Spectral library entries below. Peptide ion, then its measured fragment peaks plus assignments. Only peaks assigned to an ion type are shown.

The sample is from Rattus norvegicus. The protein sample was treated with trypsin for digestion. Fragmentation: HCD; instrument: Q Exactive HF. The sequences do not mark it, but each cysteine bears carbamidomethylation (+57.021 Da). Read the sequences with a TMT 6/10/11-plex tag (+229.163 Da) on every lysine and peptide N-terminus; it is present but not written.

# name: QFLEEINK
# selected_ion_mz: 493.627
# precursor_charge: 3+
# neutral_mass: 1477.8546
m/z | Int. | Ion
102.06 | 27 | imm. E
120.08 | 21 | imm. F
230.17 | 36 | intact tag
358.23 | 20 | b1
376.28 | 100 | y1
473.29 | 7 | y2-NH3
505.30 | 40 | b2
603.41 | 14 | y3
618.38 | 26 | b3
747.43 | 35 | b4
848.47 | 6 | a5
876.47 | 41 | b5
ID confidence: almost certain